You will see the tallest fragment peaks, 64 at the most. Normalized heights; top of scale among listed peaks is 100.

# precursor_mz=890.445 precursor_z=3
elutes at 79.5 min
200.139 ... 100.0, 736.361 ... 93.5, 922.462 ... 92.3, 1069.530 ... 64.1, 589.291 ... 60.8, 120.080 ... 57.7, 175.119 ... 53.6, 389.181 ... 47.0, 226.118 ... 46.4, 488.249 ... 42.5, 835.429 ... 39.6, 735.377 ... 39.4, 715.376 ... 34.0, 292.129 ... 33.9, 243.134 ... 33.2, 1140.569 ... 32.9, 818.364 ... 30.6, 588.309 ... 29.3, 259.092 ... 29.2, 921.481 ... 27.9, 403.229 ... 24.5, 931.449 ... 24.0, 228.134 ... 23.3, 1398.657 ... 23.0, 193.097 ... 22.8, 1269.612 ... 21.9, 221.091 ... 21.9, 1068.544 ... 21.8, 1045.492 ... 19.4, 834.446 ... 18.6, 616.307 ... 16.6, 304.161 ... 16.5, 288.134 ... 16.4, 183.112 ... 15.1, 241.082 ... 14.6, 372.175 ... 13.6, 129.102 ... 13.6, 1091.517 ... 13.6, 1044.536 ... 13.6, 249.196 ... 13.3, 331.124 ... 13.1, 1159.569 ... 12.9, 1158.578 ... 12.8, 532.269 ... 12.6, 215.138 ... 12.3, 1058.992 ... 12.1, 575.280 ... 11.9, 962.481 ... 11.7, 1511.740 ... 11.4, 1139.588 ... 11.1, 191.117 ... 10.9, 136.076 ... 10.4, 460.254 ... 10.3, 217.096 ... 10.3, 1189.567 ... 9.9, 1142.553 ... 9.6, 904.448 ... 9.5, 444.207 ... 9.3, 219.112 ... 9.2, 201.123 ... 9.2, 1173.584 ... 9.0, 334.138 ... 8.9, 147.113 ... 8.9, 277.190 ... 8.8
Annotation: y1 +R (175.119), y2 +E (304.161), y3 +V (403.229), y4 +Q[Deamidated] (532.269), y5 +G (589.291), y6 +F (736.361), y7 +V (835.429), y8 +S (922.462), y9 +F (1069.530), y10 +A (1140.569), y11 +E (1269.612), y12 +E (1398.657), y13 +L (1511.740), b2 +NL (228.134), b5 +PQY (616.307), b6 +V (715.376), b9 +SNE (1045.492), b10 +L (1158.578), y8-18 (904.448), a2 (200.139), a5 (588.309), internal AF-28 (191.117), internal EL-28 (215.138), internal AF (219.112), internal PQ (226.118), internal EE-18 (241.082), internal EL (243.134), internal EE (259.092), internal QY (292.129), internal SNE (331.124), internal FGQ[Deamidated] (334.138), internal LEE (372.175), internal PQY (389.181), internal SNEL (444.207), internal PQYV (488.249), internal PQYVS (575.280), Imm-F (120.080), Imm-Y (136.076)
Matches:
* NLPQYVSNELLEEAFSVFGQ[Deamidated]VER 98%
Formula: C120H181N29O40
Matched intensity: 74%
Bond coverage: 17 of 22
Source protein: Non-POU domain-containing octamer-binding protein (NONO, Q15233)
Protein's organism: Homo sapiens
Measured neutral mass: 2668.313 Da
Order not shown by the fragments: N1-L2, P3-Y5, S7-E9

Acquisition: Sample species: Homo sapiens. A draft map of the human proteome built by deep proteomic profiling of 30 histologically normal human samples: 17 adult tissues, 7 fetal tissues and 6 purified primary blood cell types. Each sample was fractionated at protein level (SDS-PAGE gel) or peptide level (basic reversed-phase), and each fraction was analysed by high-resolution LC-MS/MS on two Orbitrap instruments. Experimental condition: clinical group: histologically normal; time: fetal; material: heart; extract: basic reversed-phase peptide fractionation; method: basic reversed-phase fractionation, LTQ Orbitrap Elite; fraction: 26. The digesting enzyme was trypsin. The data were collected using HCD fragmentation.